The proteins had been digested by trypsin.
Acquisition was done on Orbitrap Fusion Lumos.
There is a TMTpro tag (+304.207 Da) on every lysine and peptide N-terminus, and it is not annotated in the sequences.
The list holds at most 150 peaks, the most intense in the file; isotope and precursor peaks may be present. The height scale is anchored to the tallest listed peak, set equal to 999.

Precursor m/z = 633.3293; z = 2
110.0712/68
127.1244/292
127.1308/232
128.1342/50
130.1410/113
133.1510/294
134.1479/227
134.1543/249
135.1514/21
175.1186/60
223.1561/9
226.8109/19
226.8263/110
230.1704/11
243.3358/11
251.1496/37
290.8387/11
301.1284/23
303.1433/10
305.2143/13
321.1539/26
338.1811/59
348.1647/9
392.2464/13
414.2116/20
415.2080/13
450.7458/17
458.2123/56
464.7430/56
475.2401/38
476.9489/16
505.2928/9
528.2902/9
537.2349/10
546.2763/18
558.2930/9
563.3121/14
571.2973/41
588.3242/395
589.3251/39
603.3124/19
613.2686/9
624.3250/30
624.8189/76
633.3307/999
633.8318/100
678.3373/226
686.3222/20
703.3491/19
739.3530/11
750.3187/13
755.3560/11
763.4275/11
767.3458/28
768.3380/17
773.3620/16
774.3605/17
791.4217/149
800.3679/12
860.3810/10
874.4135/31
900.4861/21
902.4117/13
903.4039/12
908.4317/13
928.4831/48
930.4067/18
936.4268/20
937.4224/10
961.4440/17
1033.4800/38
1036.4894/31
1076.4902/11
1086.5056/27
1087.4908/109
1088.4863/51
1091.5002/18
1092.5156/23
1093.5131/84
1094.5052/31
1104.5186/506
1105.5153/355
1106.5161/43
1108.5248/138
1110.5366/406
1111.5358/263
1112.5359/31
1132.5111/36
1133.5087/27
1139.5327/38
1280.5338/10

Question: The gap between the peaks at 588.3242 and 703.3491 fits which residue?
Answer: The difference is 115.0249, which corresponds to aspartate (D), residue mass 115.0269.

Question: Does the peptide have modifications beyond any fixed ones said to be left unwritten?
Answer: No, there is none to report.

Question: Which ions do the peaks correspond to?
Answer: 110.0712 H immonium, 127.1244 reporter ion, 127.1308 reporter ion, 128.1342 reporter ion, 130.1410 reporter ion, 133.1510 reporter ion, 134.1479 reporter ion, 134.1543 reporter ion, 135.1514 reporter ion, 175.1186 y1, 223.1561 LH-CO internal, 251.1496 LH internal, 301.1284 HY internal, 305.2143 whole tag, 321.1539 y2-NH3, 338.1811 y2, 392.2464 b1, 414.2116 LHY internal, 458.2123 y3-NH3, 464.7430 b6++, 475.2401 y3, 546.2763 b7++, 563.3121 b3, 571.2973 y4-NH3, 588.3242 y4, 589.3251 y4 iso1, 624.3250 p-H2O++, 624.8189 p-NH3++, 633.3307 p++, 633.8318 p++ iso1, 678.3373 b4, 686.3222 y5-NH3, 703.3491 y5, 763.4275 a5, 791.4217 b5, 800.3679 y6-NH3, 874.4135 y7, 900.4861 a6, 928.4831 b6

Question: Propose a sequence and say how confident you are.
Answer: SGNDLHYR (99%)

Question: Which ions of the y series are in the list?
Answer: y1, y2, y3, y4, y5 and y7.

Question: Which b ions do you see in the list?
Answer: b1, b3, b4, b5, b6 and b7.

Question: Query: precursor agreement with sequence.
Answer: A theoretical m/z of 633.3315 puts the error at -3.5 ppm.